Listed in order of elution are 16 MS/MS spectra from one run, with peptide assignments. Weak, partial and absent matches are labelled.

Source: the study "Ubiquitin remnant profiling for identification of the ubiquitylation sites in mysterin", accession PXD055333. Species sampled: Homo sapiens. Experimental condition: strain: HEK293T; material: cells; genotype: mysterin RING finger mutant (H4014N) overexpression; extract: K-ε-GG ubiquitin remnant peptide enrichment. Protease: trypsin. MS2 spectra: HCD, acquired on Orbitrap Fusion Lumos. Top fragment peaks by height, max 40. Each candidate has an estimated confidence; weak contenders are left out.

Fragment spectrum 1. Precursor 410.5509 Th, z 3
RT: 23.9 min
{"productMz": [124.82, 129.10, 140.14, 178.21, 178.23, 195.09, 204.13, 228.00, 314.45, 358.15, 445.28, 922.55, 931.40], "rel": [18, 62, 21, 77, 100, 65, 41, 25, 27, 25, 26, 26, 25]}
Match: GHYK(+114.04)GQQIGK
How sure: fairly confident, 90%
Close rivals: none
Matched intensity: 41% | Residues the ladder does not order: G1-H2, K4-Q6, Q7-I8, G9-K10
Annotated peaks: 129.10 is y(1)-H2O, 195.09 is b(2), 204.13 is y(2), 358.15 is b(3), 445.28 is y(4)

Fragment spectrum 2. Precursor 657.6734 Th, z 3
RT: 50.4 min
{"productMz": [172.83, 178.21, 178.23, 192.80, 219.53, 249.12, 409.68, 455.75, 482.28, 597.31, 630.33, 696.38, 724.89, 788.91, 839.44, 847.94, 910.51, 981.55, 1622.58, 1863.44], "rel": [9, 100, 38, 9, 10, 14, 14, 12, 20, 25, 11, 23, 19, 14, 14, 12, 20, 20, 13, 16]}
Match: EFTQQNK(+114.04)ATLVDHGIR
How sure: fairly confident, 90%
Close rivals: none
Matched intensity: 47% | Species: Homo sapiens | Residues the ladder does not order: E1-F2, T3-K7, T9-L10, H13-R16
Annotated peaks: 249.12 is a(2), 455.75 is y(8)++, 482.28 is y(4), 597.31 is y(5), 696.38 is y(6), 724.89 is y(12)-NH3++, 788.91 is y(13)-NH3++, 839.44 is y(14)-NH3++, 847.94 is y(14)++, 910.51 is y(8), 981.55 is y(9)

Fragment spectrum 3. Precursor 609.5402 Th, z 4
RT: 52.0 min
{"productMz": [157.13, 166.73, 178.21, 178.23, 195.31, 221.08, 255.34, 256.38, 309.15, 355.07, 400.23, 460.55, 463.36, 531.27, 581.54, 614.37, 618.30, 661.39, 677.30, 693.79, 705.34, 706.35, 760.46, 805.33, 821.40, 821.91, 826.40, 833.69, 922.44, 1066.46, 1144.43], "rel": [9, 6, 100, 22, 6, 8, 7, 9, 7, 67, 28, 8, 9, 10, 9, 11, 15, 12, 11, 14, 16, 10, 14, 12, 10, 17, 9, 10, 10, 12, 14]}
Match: K(+114.04)YWQQMEAHAGKASSSMGAPR
How sure: leaning, 75%
Close rivals: KYWQQMEAHAGK(+114.04)ASSSMGAPR [doubtful, 15%]
These differ only in where the modification sits.
Species: Homo sapiens
Annotated peaks under the best match: 400.23 is y(4), 531.27 is y(5), 618.30 is y(6), 705.34 is y(7), 922.44 is y(18)++

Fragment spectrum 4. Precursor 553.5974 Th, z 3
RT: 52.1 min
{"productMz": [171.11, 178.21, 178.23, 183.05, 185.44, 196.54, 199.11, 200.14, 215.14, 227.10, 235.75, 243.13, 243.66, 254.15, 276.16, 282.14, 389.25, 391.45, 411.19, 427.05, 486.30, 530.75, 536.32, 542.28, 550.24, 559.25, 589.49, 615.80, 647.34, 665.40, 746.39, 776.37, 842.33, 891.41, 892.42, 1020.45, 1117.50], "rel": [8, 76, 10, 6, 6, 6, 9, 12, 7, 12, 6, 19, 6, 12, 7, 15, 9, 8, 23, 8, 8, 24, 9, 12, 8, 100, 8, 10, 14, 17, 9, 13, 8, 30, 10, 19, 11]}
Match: EGLELPEDEEEK(+114.04)K
How sure: fairly confident, 95%
Close rivals: EGLELPEDEEEKK(+114.04) [doubtful, 5%]
These differ only in where the modification sits.
Matched intensity: 55% | Residues the ladder does not order: E1-E4, K12-K13
Annotated peaks under the best match: 171.11 is int. GL, 199.11 is int. PE-CO, 215.14 is int. LE-CO, 227.10 is int. PE, 243.13 is int. LE, 282.14 is b(3)-H2O, 389.25 is y(2), 411.19 is b(4)-H2O, 542.28 is b(5), 550.24 is y(8)-H2O++, 559.25 is y(8)++, 615.80 is y(9)++, 647.34 is y(4), 776.37 is y(5), 891.41 is y(6), 1020.45 is y(7), 1117.50 is y(8)

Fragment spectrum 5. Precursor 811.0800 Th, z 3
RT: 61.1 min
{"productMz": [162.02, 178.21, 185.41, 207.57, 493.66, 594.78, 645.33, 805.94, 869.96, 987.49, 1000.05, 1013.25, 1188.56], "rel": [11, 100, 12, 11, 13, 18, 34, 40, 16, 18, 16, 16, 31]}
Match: AKPDFK(+114.04)ELTVSNNDINEAGVR
How sure: doubtful, 30%
Close rivals: AK(+114.04)PDFKELTVSNNDINEAGVR [doubtful, 30%]
These differ only in where the modification sits.
Annotated peaks under the best match: 594.78 is y(11)++, 645.33 is y(6), 987.49 is y(9), 1188.56 is y(11)

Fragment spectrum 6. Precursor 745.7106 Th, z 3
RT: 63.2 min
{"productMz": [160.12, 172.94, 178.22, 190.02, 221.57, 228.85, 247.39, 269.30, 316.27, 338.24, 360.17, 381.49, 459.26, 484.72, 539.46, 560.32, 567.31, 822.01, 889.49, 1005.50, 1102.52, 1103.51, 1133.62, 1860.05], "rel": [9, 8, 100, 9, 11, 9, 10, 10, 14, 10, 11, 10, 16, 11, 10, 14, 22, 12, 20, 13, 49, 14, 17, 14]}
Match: ILSRDEC(+57.02)IDPFSK(+114.04)TGNLR
How sure: tentative, 60%
Close rivals: none
Annotated peaks: 459.26 is y(4), 560.32 is y(5), 567.31 is y(9)++, 889.49 is y(7), 1102.52 is b(9), 1133.62 is y(9)

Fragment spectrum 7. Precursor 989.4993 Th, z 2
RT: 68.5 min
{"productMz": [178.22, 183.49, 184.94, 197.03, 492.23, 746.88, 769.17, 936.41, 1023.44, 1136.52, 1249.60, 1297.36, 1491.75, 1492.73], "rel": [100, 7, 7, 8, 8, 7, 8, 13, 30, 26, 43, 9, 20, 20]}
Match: GTSQIK(+114.04)LLSSEDIEGMR
How sure: fairly confident, 90%
Close rivals: none
Matched intensity: 46% | Species: Homo sapiens | Residues the ladder does not order: G1-I5, S10-I13, E14-R17
Annotated peaks: 492.23 is y(4), 936.41 is y(8), 1023.44 is y(9), 1136.52 is y(10), 1249.60 is y(11), 1491.75 is y(12)

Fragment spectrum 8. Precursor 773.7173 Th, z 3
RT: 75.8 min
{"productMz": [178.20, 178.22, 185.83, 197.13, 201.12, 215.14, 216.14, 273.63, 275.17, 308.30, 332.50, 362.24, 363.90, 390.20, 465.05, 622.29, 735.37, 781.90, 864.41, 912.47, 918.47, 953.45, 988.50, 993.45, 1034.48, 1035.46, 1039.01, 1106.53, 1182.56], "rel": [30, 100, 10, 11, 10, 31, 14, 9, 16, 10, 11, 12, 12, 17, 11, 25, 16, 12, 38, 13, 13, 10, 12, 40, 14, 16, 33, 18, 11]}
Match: ELNEDKLEK(+114.04)LEELTMDGAK
How sure: fairly confident, 85%
Close rivals: ELNEDK(+114.04)LEKLEELTMDGAK [doubtful, 5%]
These differ only in where the modification sits.
Matched intensity: 44% | Species: Homo sapiens | Residues the ladder does not order: E1-L2, N3-K9, T14-M15, G17-K19
Annotated peaks under the best match: 201.12 is y(2)-NH3, 215.14 is a(2), 275.17 is y(3), 390.20 is y(4), 622.29 is y(6), 735.37 is y(7), 864.41 is y(8), 953.45 is b(8)-H2O, 993.45 is y(9), 1039.01 is y(17)++, 1106.53 is y(10)

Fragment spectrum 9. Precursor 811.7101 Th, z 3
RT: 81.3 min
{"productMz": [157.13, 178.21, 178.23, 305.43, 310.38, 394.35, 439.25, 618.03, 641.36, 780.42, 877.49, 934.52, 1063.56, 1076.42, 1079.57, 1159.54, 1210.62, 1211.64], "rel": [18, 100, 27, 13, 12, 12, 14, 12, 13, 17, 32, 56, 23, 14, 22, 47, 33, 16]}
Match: LATGSDDNC(+57.02)AAFFEGPPFK(+114.04)FK
How sure: leaning, 80%
Close rivals: LATGSDDNC(+57.02)AAFFEGPPFKFK(+114.04) [doubtful, 5%]
These differ only in where the modification sits.
Species: Homo sapiens
Annotated peaks under the best match: 157.13 is a(2), 439.25 is y(6)++, 780.42 is y(5), 877.49 is y(6), 934.52 is y(7), 1063.56 is y(8), 1076.42 is b(11), 1210.62 is y(9)

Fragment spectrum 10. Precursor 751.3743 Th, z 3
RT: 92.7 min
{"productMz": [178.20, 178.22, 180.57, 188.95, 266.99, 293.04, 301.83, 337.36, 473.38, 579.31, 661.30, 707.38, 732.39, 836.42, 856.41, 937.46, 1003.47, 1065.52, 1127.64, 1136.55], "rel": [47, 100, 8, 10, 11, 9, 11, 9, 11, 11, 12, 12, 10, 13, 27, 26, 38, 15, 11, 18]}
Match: TK(+114.04)SMFFFLAQTEQGDIFK
How sure: fairly confident, 90%
Close rivals: none
Matched intensity: 39% | Species: Homo sapiens | Residues the ladder does not order: T1-F6, G14-K18
Annotated peaks: 579.31 is y(5), 707.38 is y(6), 836.42 is y(7), 856.41 is b(6), 937.46 is y(8), 1003.47 is b(7), 1065.52 is y(9), 1136.55 is y(10)

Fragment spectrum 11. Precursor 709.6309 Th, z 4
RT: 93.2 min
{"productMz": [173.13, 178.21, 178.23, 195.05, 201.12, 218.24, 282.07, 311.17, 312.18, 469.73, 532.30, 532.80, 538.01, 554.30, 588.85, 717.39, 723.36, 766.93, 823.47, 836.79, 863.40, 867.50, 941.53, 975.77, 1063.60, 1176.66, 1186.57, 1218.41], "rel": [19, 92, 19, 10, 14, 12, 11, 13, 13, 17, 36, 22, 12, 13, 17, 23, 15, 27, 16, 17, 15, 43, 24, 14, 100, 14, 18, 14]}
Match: ISQPSDINTFSLVEQLPGK(+114.04)LLEHR
How sure: fairly confident, 90%
Close rivals: none
Matched intensity: 49% | Species: Homo sapiens | Residues the ladder does not order: I1-S2, Q3-S11, E14-Q15, P17-L20, L21-E22, H23-R24
Annotated peaks: 173.13 is a(2), 201.12 is b(2), 311.17 is b(3)-H2O, 312.18 is y(2), 532.30 is y(8)++, 554.30 is y(4), 588.85 is y(9)++, 717.39 is y(11)++, 723.36 is b(7)-H2O, 766.93 is y(12)++, 823.47 is y(13)++, 1063.60 is y(8), 1176.66 is y(9)

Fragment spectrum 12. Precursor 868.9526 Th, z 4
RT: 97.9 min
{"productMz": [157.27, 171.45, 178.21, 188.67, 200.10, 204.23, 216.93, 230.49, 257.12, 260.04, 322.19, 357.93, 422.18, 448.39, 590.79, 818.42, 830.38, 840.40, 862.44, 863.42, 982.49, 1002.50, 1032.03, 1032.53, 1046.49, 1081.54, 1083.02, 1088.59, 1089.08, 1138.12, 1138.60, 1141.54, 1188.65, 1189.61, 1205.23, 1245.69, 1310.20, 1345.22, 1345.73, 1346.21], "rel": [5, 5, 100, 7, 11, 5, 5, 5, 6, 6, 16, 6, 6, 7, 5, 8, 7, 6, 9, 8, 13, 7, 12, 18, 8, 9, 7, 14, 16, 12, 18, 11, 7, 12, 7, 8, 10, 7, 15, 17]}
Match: AQGLEEGVAETLVLVK(+114.04)SLQSKDEQQQLDFR
How sure: tentative, 55%
Close rivals: AQGLEEGVAETLVLVKSLQSK(+114.04)DEQQQLDFR [doubtful, 30%]
These differ only in where the modification sits.
Species: Homo sapiens
Annotated peaks under the best match: 200.10 is b(2), 257.12 is b(3), 322.19 is y(2), 982.49 is y(15)++, 1032.03 is y(16)++, 1032.53 is y(16)++ iso1, 1046.49 is y(8)-NH3, 1088.59 is y(17)++, 1138.12 is y(18)++, 1345.22 is y(22)++, 1345.73 is y(22)++ iso1

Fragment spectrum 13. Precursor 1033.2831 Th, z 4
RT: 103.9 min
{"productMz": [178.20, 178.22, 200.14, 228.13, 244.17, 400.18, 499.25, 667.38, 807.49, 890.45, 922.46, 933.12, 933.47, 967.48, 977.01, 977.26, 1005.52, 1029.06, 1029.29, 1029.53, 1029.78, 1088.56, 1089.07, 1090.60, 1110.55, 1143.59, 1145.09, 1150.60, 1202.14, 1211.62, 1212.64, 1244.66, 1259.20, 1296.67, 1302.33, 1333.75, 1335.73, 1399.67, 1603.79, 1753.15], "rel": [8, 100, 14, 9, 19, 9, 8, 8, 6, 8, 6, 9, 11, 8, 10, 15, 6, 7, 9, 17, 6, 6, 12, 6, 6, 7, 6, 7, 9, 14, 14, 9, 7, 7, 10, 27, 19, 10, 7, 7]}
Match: NLGDVGEK(+114.04)ETETEVLLLEHDVPHQPFSQAVLSFLPK
How sure: tentative, 60%
Close rivals: none
Annotated peaks: 200.14 is a(2), 228.13 is b(2), 244.17 is y(2), 400.18 is b(4), 499.25 is b(5), 667.38 is y(12)++, 890.45 is b(23)+++, 933.12 is b(24)+++, 1088.56 is y(19)++, 1089.07 is y(19)++ iso1, 1145.09 is y(20)++, 1333.75 is y(12)

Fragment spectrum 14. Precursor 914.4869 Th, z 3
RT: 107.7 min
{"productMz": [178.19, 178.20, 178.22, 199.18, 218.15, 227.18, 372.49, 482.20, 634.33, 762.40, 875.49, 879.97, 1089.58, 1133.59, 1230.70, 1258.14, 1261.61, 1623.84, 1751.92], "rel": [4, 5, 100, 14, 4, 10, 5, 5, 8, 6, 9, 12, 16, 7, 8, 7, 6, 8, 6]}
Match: LLSYSPESLQYMVK(+114.04)ILQTSIDAK
How sure: fairly confident, 90%
Close rivals: none
Matched intensity: 37% | Species: Homo sapiens | Residues the ladder does not order: S3-S5, P6-L9, Q10-V13, K14-I15, T18-D21, A22-K23
Annotated peaks: 199.18 is a(2), 218.15 is y(2), 227.18 is b(2), 634.33 is y(6), 762.40 is y(7), 875.49 is y(8), 1089.58 is y(18)++, 1230.70 is y(10), 1258.14 is y(21)++, 1751.92 is y(14)

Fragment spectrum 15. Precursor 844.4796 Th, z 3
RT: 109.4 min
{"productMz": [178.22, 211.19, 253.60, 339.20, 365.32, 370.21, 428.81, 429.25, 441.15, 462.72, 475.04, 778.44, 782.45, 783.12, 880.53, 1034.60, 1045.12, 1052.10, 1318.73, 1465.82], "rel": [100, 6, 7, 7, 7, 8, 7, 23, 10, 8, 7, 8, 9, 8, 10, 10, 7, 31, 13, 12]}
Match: SVK(+114.04)PQILSVFGDIALAIGGEFKK
How sure: tentative, 60%
Close rivals: none
Annotated peaks: 339.20 is int. PQI, 429.25 is b(3), 778.44 is y(7), 782.45 is y(21)+++, 880.53 is b(7), 1052.10 is y(20)++, 1318.73 is y(13), 1465.82 is y(14)

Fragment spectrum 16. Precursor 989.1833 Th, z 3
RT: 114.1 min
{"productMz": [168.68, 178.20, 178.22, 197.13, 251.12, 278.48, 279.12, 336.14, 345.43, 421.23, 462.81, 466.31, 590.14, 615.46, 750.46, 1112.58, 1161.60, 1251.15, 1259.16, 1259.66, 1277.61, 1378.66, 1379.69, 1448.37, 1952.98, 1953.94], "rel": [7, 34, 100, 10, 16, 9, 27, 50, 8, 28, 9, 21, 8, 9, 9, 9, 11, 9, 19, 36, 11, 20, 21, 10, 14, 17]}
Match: MFGIPVVVAVNAFK(+114.04)TDTESELDLISR
How sure: tentative, 60%
Close rivals: none
Annotated peaks: 251.12 is a(2), 279.12 is b(2), 336.14 is b(3), 466.31 is int. PVVVA, 1259.16 is y(22)++, 1259.66 is y(22)++ iso1, 1277.61 is y(11), 1378.66 is y(12), 1952.98 is y(16)